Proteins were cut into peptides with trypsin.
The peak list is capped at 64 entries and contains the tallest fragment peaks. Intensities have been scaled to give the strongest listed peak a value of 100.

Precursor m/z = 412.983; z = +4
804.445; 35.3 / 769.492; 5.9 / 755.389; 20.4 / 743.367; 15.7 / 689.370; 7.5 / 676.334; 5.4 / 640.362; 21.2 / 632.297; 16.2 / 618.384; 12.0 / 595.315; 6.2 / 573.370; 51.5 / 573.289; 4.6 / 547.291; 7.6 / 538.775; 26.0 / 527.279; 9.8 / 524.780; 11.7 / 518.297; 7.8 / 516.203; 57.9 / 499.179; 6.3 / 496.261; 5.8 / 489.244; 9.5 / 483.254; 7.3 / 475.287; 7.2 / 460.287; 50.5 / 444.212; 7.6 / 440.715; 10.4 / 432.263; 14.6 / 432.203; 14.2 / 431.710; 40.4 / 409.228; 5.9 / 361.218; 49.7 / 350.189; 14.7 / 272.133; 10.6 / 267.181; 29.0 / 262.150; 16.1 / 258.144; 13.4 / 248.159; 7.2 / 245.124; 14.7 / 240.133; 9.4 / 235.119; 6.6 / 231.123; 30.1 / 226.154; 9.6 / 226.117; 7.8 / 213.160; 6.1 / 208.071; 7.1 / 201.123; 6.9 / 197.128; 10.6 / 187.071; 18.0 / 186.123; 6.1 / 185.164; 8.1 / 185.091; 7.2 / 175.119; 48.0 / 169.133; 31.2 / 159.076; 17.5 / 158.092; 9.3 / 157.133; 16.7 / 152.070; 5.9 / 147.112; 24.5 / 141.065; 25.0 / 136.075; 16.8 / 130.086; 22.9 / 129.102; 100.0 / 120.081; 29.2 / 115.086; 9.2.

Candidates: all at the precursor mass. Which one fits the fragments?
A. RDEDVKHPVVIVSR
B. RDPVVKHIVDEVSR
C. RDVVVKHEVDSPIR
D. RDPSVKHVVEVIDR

RDEDVKHPVVIVSR, listed as A. The number of matched b and y ions is 11 for A, 5 for B, 2 for C and 2 for D.

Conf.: 0.90
Other possibilities: RDEDVKHPVIVVSR (0.10)
Fragment assignments (top candidate):
  158.092 y_1-NH3
  175.119 y_1
  245.124 y_2-NH3
  262.150 y_2
  272.133 b_2
  361.218 y_3
  431.710 b_7-H2O++
  432.203 b_7-NH3++
  440.715 b_7++
  489.244 b_8++
  499.179 b_4-NH3
  516.203 b_4
  538.775 b_9++
  573.370 y_5
  743.367 b_6
  769.492 y_7